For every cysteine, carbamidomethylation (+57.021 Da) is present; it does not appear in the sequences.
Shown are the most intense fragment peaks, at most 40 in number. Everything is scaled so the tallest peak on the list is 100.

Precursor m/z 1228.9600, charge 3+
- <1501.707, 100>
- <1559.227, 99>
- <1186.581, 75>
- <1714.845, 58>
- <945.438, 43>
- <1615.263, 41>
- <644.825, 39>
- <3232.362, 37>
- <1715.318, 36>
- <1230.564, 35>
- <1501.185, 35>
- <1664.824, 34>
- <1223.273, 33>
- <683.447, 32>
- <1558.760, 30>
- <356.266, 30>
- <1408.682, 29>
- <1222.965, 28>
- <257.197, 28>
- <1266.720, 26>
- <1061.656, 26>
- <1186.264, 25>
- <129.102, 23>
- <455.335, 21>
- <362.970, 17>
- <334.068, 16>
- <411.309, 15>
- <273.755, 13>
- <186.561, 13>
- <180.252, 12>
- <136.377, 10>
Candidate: KKVVLDGEEVQ[+0.9840]IDILDTAGQEDYAAIRDNYFR
Certainty: possible, 60%
Competing matches: KKVVLDGEEVQIDILDTAGQEDYAAIRDNYFR as its M+1 isotope - unlikely, 30%
A deamidated peptide is hard to tell from a heavier isotope of the unmodified one.
Neutral mass: 3683.858 Da
Assigned peaks (top candidate):
129.102	b2²⁺
257.197	b2
356.266	b3
455.335	b4
644.825	y10²⁺
683.447	b6
945.438	y16²⁺
1222.965	precursor-H2O³⁺
1223.273	precursor-NH3³⁺
1408.682	y24²⁺
1501.707	y26²⁺
1559.227	y27²⁺
1714.845	y30²⁺

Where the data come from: This one is from Homo sapiens. The peptides come from proteins digested with trypsin. The technique used to fragment the peptides was HCD.